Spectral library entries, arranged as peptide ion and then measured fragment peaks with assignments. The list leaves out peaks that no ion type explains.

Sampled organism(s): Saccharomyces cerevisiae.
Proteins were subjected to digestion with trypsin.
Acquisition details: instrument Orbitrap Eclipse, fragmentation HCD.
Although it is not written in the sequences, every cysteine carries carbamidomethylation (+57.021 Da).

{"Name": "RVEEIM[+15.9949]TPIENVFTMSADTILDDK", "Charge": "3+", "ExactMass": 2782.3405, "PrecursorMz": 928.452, "productMz": [1356.636,875.430,714.365,977.479,1209.566,1108.517,1085.566,1328.649,890.449,490.251,774.380,1214.610,819.411,1427.715,454.230,262.140,704.383,664.831,627.345,377.166,655.827,603.332,477.742,183.149,340.187,857.417,438.216,1339.628,838.422,1399.731,226.082,607.806,429.214,514.264,543.292,553.301,811.431,244.093,1338.635,211.144,343.159,387.695,598.801,1311.638], "height": [100,91,77,71,71,51,42,39,38,38,37,31,30,27,25,24,23,21,20,20,16,15,14,14,13,13,12,11,11,11,10,10,10,10,10,10,8,8,8,7,7,6,6,6], "annotation": ["y12","b7","b12++","y9","y11","y10","b9","b11","y8","y4","b6","b10","y7","b12","internal PIEN","y2","y6","b11++","b5","y3","b11-H2O++","y5","b8-H2O++","internal PI-CO","internal PIE","b7-H2O","b7++","y12-H2O M+1","b14++","a12","internal EN-H2O","b10++","b7-H2O++","b4","b9++","internal PIENV","b7-CH4SO","internal EN","y12-H2O","internal PI","internal ENV","b6++","b10-H2O++","b11-NH3"]}
Certainty: confident, 99%

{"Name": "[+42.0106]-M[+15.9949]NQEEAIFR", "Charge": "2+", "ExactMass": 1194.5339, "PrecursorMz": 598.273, "productMz": [1006.492,764.391,190.052,635.348,322.186,506.305,175.118,989.470,892.452,435.271,566.276,746.383,875.424,162.057,432.153,561.197], "height": [100,84,68,44,33,32,31,23,23,14,11,10,10,8,7,7], "annotation": ["y8","y6","b1","y5","y2","y4","y1","y8-NH3","y7","y3","p-CH4SO++","y6-H2O","y7-NH3","a1","b3","b4"]}
Certainty: confident, 99%